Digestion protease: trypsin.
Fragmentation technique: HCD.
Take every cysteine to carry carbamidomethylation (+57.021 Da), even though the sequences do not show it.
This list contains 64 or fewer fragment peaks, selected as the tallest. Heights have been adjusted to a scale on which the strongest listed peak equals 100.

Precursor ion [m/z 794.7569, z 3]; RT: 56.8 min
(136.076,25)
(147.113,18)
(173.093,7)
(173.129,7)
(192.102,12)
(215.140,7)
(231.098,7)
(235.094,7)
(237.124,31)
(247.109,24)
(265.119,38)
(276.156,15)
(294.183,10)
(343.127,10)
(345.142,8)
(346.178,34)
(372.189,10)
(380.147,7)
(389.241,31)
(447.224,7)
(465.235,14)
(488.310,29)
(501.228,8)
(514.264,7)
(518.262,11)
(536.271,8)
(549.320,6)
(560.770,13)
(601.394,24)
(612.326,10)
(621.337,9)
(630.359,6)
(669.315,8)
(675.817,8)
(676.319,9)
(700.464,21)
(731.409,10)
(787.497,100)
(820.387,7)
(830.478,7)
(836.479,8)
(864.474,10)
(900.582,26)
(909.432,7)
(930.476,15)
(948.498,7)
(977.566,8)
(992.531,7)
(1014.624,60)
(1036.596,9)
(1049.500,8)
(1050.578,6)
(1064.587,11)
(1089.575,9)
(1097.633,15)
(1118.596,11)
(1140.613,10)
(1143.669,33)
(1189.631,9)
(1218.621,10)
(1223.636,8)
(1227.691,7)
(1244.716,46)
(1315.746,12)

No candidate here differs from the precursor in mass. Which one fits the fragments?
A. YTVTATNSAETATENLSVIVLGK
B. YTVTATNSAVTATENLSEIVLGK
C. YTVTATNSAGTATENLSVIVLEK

C

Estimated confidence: confident
Interpreted peaks: {"787.497": "y7", "1014.624": "y9", "1244.716": "y11", "265.119": "b2", "346.178": "b3-H2O", "1143.669": "y10", "237.124": "a2", "389.241": "y3", "488.310": "y4", "900.582": "y8", "136.076": "Y immonium", "247.109": "b2-H2O", "601.394": "y5", "700.464": "y6", "147.113": "y1", "276.156": "y2", "465.235": "b4", "1315.746": "y12", "518.262": "b5-H2O", "864.474": "y17-H2O²⁺", "1049.500": "b11-H2O", "345.142": "int. TEN", "536.271": "b5", "173.093": "int. TA", "447.224": "b4-H2O", "820.387": "b8-H2O", "231.098": "int. TE", "1227.691": "y11-NH3", "909.432": "b9"}